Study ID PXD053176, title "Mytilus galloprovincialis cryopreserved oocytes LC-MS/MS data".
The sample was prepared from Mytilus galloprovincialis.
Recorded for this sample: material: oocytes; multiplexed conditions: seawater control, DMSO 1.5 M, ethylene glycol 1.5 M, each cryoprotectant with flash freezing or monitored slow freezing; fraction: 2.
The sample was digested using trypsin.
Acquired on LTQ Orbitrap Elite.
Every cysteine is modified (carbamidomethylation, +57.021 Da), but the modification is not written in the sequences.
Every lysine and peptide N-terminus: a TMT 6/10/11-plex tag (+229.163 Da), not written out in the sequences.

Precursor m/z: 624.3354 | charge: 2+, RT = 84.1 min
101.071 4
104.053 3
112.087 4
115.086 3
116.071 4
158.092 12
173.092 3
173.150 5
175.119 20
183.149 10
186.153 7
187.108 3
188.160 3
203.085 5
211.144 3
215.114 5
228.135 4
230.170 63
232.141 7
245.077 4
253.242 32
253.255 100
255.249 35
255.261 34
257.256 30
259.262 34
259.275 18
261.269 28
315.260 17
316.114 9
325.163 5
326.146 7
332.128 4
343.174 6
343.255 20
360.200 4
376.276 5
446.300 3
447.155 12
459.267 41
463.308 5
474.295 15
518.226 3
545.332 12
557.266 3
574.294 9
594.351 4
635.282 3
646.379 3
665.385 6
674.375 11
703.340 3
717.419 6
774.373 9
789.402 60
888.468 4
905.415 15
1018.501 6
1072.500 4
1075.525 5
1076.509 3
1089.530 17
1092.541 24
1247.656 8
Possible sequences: {"LMAEDVQGR": "99%"}
Formula: C49[13C]4H91N14[15N]O17S | Backbone bonds with an ion: 8 of 8 | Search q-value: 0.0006 | Protein match: Small ribosomal subunit protein eS1 (MGAL_10B057105, A0A8B6CX88) | Protein positions: 69-77 | Species: Mytilus galloprovincialis | Measured neutral mass: 1246.656 Da | Residues the ladder does not order: none
Fragment ions: 101.071 = imm Q, 104.053 = imm M, 112.087 = imm R-17, 158.092 = y1-17, 175.119 = y1, 215.114 = y2-17, 230.170 = intact tag, 232.141 = y2, 315.260 = a1, 316.114 = AED internal, 332.128 = MAE internal, 343.174 = y3-17, 343.255 = b1, 360.200 = y3, 446.300 = a2, 447.155 = MAED internal, 459.267 = y4, 474.295 = b2, 545.332 = b3, 557.266 = y5-17, 574.294 = y5, 646.379 = a4, 674.375 = b4, 703.340 = y6, 774.373 = y7, 789.402 = b5, 888.468 = b6, 905.415 = y8, 1247.656 = parent